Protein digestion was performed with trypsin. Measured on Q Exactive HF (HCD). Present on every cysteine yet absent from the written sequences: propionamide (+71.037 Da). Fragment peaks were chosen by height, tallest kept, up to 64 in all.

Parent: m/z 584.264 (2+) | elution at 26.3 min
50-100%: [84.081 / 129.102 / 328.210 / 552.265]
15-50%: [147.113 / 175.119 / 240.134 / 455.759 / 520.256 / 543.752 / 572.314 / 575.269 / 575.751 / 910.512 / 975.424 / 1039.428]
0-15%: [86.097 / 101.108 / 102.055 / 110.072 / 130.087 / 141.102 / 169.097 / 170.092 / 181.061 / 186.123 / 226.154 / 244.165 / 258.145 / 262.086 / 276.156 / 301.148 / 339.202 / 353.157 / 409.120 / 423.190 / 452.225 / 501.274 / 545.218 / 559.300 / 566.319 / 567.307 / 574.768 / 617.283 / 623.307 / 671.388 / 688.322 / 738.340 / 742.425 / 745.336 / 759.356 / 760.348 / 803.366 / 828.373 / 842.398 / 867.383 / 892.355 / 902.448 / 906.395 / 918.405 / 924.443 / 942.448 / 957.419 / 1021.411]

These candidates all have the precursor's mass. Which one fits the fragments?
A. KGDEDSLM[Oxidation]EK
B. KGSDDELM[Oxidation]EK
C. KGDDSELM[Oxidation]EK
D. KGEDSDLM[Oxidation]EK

Answer: A (KGDEDSLM[Oxidation]EK). Count of matched b and y ions: 13 for A, 8 for B, 10 for C and 9 for D.

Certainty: 0.99
Interpreted peaks:
K-NH3 immonium: 84.081
y1-H2O: 129.102
precursor-CH4SO++: 552.265
y9: 1039.428
precursor-NH3++: 575.751
y9-CH4SO: 975.424
y1: 147.113
precursor-H2O++: 575.269
b7: 745.336
y5: 623.307
y2-H2O: 258.145
y3: 423.190
y1-NH3: 130.087
L/I immonium: 86.097
b2-NH3: 169.097
y2: 276.156
b5: 545.218
a1: 101.108
y8-CH4SO: 918.405
y6: 738.340
b9: 1021.411
b3: 301.148
b8: 892.355
b8-CH4SO: 828.373
b9-CH4SO: 957.419
E immonium: 102.055
y7: 867.383
b2: 186.123